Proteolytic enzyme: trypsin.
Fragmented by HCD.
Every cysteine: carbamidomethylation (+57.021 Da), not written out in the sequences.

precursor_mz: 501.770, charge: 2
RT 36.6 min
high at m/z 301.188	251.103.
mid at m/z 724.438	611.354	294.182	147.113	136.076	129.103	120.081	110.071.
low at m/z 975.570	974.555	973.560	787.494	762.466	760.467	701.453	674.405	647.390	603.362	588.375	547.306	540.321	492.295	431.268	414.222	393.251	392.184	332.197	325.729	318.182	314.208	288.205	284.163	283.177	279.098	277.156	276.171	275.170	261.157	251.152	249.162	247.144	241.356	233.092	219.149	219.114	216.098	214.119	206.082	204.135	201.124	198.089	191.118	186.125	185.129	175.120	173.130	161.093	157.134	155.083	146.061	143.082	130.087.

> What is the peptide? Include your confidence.
* DYIAFVFK	firm

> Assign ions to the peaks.
120.081 -> imm F, 129.103 -> y1-18, 130.087 -> y1-17, 136.076 -> imm Y, 147.113 -> y1, 251.103 -> a2, 276.171 -> y2-18, 277.156 -> y2-17, 279.098 -> b2, 294.182 -> y2, 318.182 -> int. AFV, 332.197 -> int. IAF, 392.184 -> b3, 393.251 -> y3, 431.268 -> int. IAFV, 540.321 -> y4, 611.354 -> y5, 724.438 -> y6

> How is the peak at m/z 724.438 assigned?
The ion y6 accounts for m/z 724.438: the last 6 residues (IAFVFK), charge 1+.